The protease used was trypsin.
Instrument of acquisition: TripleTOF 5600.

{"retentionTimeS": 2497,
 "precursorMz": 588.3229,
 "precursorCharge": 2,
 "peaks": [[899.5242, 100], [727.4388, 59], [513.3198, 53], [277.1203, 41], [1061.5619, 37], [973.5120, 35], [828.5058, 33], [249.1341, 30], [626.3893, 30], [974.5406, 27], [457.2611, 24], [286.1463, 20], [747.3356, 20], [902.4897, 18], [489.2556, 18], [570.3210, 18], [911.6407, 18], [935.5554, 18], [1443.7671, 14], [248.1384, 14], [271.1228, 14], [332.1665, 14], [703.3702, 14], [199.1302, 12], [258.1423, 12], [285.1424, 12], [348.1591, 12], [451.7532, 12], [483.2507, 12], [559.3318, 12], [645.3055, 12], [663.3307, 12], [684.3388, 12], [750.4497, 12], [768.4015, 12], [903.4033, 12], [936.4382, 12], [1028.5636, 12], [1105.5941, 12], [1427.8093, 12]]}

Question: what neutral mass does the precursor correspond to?
1174.631 Da, which is the difference m/z − 1.00728 multiplied by 2.

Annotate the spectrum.
y5 513.3198, y6 626.3893, y7 727.4388, y8 828.5058, y9 899.5242, y10 1028.5636, b2 277.1203, b3 348.1591, b6 663.3307

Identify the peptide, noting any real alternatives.
FEATTLGPALR
Assignment confidence: 0.99

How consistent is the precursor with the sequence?
theoretical_mz=588.3246; error=-2.9 ppm.

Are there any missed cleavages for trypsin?
None present.